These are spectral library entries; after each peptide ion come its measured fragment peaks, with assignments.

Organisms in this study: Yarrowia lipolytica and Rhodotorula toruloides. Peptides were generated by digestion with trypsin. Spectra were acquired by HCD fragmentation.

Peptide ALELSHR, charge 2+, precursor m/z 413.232
110.07 97 Imm-H
120.08 36
129.10 33
143.34 30
157.13 866 a2
157.15 58
175.12 201 y1
178.31 118
185.13 249 b2
200.11 40
211.22 45
215.14 80 internal-LE-CO
243.13 67 internal-LE
260.47 34
312.17 198 y5-H2O(2+)
314.17 96 b3
325.69 40
377.72 98 y6(2+)
392.69 37
395.20 46
399.21 320 y3
427.24 73
512.30 450 y4
540.33 67
623.33 120 y5-H2O
641.34 999 y5
725.41 79
754.42 62 y6
Certainty: very high

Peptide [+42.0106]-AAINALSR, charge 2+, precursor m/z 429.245
110.07 22
114.05 23 b1
120.08 24
147.11 19
157.10 18 a2
157.13 157 internal-AI-CO
158.09 21 y1-NH3
175.12 59 y1
185.09 116 b2
185.13 41 internal-AI
186.09 19 internal-NA
187.14 26
228.13 40 internal-IN
245.12 39 y2-NH3
262.15 81 y2
270.18 58 a3
298.08 18
298.18 58 b3
299.17 70 internal-AIN
335.81 20
350.79 21
350.89 26
353.82 18
368.80 69
368.90 118
375.23 104 y3
412.22 23 b4
420.24 19 parent-H2O(2+)
446.27 213 y4
458.24 21
483.26 34 b5
542.30 20 y5-H2O
543.29 96 y5-NH3
560.31 999 y5
571.28 45
656.37 31 y6-NH3
673.40 177 y6
684.37 22
727.41 22 y7-NH3
744.43 87 y7
Certainty: very high

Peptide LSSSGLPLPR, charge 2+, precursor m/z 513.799
155.12 31
173.13 212 a2
175.12 33 y1
183.11 51 b2-H2O
201.12 230 b2
211.14 36 internal-LP
214.08 65
241.66 42
270.14 103 b3-H2O
272.17 88 y2
298.20 36 y5(2+)
299.17 31
314.15 97
317.18 40
345.18 45 internal-SSGL
357.18 44 b4-H2O
395.73 42
396.19 41
404.74 125 y8-H2O(2+)
414.20 68 b5-H2O
425.24 62
432.21 57 b5
482.31 999 y4
495.79 73
496.28 47
504.79 69 parent-H2O(2+)
509.27 45
517.30 63 a6
527.28 41 b6-H2O
545.29 47 b6
589.82 42
595.39 115 y5
652.41 288 y6
739.44 272 y7
755.47 59
826.48 746 y8
877.49 38
895.50 30 y9-H2O
913.51 362 y9
923.49 40
Certainty: very high